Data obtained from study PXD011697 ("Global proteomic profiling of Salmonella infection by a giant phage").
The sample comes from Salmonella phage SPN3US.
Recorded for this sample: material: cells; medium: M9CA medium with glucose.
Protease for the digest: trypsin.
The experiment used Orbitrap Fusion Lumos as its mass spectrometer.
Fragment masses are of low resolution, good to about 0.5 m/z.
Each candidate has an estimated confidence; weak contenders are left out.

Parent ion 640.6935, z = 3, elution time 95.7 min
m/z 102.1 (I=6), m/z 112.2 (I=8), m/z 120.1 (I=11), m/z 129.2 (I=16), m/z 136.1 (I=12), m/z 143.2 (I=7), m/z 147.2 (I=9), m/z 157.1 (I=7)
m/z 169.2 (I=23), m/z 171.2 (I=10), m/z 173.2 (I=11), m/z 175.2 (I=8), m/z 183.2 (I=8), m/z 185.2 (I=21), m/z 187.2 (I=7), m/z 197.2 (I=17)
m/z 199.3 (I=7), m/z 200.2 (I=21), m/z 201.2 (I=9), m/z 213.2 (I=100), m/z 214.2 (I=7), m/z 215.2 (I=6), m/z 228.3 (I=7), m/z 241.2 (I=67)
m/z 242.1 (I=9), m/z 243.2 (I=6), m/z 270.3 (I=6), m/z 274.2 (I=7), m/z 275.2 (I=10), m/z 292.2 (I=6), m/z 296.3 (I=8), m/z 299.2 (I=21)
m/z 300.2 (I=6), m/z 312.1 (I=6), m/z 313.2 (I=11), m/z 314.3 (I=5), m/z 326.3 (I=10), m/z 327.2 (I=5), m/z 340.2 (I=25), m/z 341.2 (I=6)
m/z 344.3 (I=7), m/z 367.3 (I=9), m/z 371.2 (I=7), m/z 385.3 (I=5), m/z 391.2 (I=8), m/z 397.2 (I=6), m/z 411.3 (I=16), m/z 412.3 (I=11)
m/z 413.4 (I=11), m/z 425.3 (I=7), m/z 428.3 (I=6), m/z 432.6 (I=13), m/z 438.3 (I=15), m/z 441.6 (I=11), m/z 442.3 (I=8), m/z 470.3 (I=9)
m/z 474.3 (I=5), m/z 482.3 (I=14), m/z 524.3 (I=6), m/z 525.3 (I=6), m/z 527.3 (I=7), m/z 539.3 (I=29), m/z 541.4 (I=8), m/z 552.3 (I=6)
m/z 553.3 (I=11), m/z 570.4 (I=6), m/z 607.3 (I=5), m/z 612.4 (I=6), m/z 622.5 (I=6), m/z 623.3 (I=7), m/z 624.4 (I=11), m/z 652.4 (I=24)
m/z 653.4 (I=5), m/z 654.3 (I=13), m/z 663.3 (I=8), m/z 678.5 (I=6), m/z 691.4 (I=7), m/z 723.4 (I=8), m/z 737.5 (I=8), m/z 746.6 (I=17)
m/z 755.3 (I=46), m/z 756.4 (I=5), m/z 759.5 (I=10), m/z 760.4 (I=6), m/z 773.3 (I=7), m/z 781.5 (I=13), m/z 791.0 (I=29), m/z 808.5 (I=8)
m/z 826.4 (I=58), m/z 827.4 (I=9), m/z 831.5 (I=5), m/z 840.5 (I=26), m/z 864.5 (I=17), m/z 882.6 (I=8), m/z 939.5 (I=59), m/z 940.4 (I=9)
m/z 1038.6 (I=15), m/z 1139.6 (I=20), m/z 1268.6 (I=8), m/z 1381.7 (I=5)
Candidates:
1) [Delta:H(2)C(2)]-TLVAQLETVLATTDYKK, probability 80%
2) something unlisted, probability 20%
Measured neutral mass: 1919.059 Da
Identified fragments:
136.1,imm Y
147.2,y1
213.2,a2
241.2,b2
275.2,y2
340.2,b3
411.3,b4
438.3,y3
441.6,b8++
470.3,y8++
482.3,b9-H2O++
539.3,b5
553.3,y4
570.4,y10++
624.4,a6
652.4,b6
653.4,b6 M+1
654.3,y5
691.4,y12++
737.5,y6-H2O
746.6,y13-H2O++
755.3,y6
756.4,y6 M+1
781.5,b7
791.0,y14++
808.5,y7-H2O
826.4,y7
827.4,y7 M+1
831.5,y15-H2O++
840.5,y15++
864.5,b8-H2O
882.6,b8
939.5,y8
940.4,y8 M+1
1038.6,y9
1139.6,y10
1268.6,y11
1381.7,y12